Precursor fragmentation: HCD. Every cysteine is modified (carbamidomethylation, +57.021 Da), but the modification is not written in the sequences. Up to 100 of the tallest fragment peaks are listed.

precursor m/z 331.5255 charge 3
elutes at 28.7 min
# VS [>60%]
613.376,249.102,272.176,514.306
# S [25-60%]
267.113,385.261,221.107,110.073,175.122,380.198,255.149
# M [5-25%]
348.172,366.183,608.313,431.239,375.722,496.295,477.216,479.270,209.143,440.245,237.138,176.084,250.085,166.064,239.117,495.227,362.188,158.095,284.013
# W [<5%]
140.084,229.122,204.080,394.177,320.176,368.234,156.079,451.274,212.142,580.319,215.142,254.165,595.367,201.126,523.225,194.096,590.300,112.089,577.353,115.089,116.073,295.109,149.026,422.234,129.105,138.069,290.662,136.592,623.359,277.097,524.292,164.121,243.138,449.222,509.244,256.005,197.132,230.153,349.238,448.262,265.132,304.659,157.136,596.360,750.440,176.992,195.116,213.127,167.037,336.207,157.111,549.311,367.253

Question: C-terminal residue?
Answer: That is arginine (R).

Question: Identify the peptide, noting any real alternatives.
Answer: LEHVELPR
Certainty: confident, 99%
Lower-ranked matches: none close

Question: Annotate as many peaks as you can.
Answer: 110.073 = immonium H; 112.089 = immonium R-NH3; 136.592 = y2++; 157.111 = y1-H2O; 158.095 = y1-NH3; 175.122 = y1; 201.126 = internal VE-CO; 209.143 = internal HV-CO; 215.142 = a2; 229.122 = internal VE; 237.138 = internal HV; 239.117 = internal EH-CO; 243.138 = b2; 249.102 = internal EH-H2O; 254.165 = y2-H2O; 255.149 = y2-NH3; 267.113 = internal EH; 272.176 = y2; 304.659 = b5++; 348.172 = internal EHV-H2O; 362.188 = b3-H2O; 366.183 = internal EHV; 367.253 = y3-H2O; 368.234 = y3-NH3; 375.722 = y6++; 380.198 = b3; 385.261 = y3; 431.239 = y7-H2O++; 440.245 = y7++; 451.274 = a4; 479.270 = b4; 495.227 = internal EHVE; 496.295 = y4-H2O; 514.306 = y4; 580.319 = a5; 590.300 = b5-H2O; 595.367 = y5-H2O; 608.313 = b5; 613.376 = y5; 750.440 = y6

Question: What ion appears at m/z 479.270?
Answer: Ion: b4. m/z: 479.270. Corresponds to the first 4 residues (LEHV), charge 1+.

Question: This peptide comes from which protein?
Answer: Dematin (DMTN, Q08495), residues 73 to 80.

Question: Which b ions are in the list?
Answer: b2, b3, b4 and b5.

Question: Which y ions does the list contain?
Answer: y1, y2, y3, y4, y5, y6 and y7.